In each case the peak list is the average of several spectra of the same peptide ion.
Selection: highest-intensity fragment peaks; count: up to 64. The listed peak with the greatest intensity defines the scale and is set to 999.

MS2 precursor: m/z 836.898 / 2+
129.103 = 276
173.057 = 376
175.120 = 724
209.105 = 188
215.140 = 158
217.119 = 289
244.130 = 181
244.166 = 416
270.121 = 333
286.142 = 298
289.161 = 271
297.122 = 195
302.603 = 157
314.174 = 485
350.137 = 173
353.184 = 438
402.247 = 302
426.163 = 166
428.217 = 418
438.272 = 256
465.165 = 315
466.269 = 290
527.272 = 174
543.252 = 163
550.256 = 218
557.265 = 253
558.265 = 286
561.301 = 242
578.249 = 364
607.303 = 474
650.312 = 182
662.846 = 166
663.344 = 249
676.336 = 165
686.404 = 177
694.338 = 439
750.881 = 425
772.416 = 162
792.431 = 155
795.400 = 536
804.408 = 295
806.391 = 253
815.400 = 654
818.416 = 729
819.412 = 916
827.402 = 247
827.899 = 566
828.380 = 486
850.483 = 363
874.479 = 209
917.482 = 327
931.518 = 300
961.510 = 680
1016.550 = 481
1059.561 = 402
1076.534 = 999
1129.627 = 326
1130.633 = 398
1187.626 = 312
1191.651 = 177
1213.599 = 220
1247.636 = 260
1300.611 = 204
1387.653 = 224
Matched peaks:
y1 +R 175.120
y2 +N 289.161
y3 +I 402.247
y6 +NGL 686.404
y8 +ST 874.479
y9 +S 961.510
y10 +D 1076.534
y11 +H 1213.599
y11^2+ 607.303
y12 +S 1300.611
y13 +S 1387.653
y13^2+ 694.338
y14^2+ +I 750.881
b1 +(+43.01)-E 173.057
b2 +I 286.142
precursor-H2O^2+ 827.899
precursor-NH3^2+ 828.380
Leading candidate: (+43.01)-EISSHDSSTNGLINR
Match confidence: 0.99
Calculated mass: 1671.7812 Da
Bond coverage: 11 of 14

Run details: Sample species: Escherichia coli. The fragmentation method was HCD.